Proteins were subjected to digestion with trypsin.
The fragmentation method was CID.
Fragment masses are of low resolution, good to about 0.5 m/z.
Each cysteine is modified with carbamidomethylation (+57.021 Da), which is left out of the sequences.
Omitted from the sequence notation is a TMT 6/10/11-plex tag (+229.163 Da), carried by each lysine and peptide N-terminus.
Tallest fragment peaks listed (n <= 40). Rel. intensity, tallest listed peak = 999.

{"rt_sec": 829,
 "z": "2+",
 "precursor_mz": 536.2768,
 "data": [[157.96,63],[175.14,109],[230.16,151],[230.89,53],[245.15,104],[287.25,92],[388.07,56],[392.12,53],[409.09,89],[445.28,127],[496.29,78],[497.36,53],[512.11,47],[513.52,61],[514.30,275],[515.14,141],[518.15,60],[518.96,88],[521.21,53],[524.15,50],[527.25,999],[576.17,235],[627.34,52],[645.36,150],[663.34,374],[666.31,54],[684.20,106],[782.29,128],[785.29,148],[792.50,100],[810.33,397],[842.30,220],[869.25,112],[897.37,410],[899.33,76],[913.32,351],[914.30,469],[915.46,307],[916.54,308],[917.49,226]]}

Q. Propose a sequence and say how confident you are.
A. {"GTGMSFSR": 0.99}

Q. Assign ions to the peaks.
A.
y1-17 157.96
y1 175.14
y2-17 245.15
b1 287.25
b2 388.07
y3-17 392.12
y3 409.09
b3 445.28
y4 496.29
precursor-18^2 527.25
b4 576.17
y5 627.34
b5-18 645.36
b5 663.34
y6-18 666.31
y6 684.20
a6 782.29
y7 785.29
b6-18 792.50
b6 810.33
b7 897.37